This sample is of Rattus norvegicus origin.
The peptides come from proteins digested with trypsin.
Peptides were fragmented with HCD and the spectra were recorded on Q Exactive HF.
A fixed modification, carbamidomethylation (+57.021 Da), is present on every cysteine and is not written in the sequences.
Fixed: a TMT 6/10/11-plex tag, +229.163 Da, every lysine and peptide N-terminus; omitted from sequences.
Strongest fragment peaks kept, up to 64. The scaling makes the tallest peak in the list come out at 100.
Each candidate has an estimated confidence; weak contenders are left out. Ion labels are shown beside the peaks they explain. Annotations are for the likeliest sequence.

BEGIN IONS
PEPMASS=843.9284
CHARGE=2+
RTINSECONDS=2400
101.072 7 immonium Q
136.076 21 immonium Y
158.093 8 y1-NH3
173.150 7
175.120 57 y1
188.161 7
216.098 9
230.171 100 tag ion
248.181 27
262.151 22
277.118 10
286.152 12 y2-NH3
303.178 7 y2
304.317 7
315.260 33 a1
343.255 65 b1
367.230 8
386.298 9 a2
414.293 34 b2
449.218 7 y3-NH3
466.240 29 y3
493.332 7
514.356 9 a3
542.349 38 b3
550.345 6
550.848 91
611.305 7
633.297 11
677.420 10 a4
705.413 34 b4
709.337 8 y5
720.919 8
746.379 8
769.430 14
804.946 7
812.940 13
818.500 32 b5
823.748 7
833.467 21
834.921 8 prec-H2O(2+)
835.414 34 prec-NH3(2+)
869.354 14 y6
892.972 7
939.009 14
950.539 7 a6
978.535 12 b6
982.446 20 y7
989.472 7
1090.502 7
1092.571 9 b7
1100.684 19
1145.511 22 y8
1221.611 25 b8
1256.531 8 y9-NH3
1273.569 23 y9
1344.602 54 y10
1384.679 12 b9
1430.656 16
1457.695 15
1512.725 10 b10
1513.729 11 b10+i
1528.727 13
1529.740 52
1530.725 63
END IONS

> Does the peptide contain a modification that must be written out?
Nope.

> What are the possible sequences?
LAQYLCNEYQR - confident

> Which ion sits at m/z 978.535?
m/z 978.535 is due to b6, that is, the first 6 residues (LAQYLC), charge 1+.

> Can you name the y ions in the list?
y1, y2, y3, y5, y6, y7, y8, y9 and y10.

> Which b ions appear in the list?
b1, b2, b3, b4, b5, b6, b7, b8, b9 and b10.

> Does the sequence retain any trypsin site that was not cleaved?
Missed sites: 0.